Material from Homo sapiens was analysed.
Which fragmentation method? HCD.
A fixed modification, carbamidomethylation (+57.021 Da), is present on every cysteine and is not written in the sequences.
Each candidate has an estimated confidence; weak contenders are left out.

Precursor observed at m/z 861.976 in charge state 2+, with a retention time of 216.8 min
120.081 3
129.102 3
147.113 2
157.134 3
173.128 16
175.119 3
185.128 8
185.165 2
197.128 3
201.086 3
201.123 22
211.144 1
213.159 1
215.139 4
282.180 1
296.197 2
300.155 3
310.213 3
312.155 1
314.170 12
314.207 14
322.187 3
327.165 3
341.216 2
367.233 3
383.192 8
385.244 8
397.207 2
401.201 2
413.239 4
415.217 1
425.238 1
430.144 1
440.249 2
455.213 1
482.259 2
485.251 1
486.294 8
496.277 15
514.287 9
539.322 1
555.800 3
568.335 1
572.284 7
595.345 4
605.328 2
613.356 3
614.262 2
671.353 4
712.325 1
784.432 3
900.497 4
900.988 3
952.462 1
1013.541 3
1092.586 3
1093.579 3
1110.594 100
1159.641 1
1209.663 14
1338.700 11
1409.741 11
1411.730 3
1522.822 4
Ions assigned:
* 175.119 = y(1)
* 322.187 = y(2)
* 485.251 = y(3)
* 572.284 = y(4)
* 671.353 = y(5)
* 784.432 = y(6)
* 1013.541 = y(8)
* 1110.594 = y(9)
* 555.800 = y(9)++
* 1209.663 = y(10)
* 605.328 = y(10)++
* 1338.700 = y(11)
* 1409.741 = y(12)
* 1522.822 = y(13)
* 201.123 = b(2)
* 314.207 = b(3)
* 385.244 = b(4)
* 514.287 = b(5)
* 613.356 = b(6)
* 1092.586 = y(9)-H2O
* 296.197 = b(3)-H2O
* 367.233 = b(4)-H2O
* 496.277 = b(5)-H2O
* 595.345 = b(6)-H2O
* 173.128 = a(2)
* 486.294 = a(5)
* 157.134 = int. LA-CO
* 185.128 = int. LA
* 185.165 = int. VL-CO
* 197.128 = int. VP
* 201.086 = int. AE
* 213.159 = int. VL
* 300.155 = int. AEV
* 314.170 = int. LAE
* 327.165 = int. PTQ
* 341.216 = int. QLV
* 397.207 = int. AEVP
* 413.239 = int. VLAE
* 440.249 = int. PTQL
* 539.322 = int. PTQLV
* 120.081 = imm(F)
Rank 1: TVLAEVPTQLVSYFR, 0.99
Calculated mass: 1721.9352 Da
Backbone bonds with an ion: 12 of 14
Precursor neutral mass: 1721.937 Da
Order not fixed by the main ion series: T1-V2, T8-Q9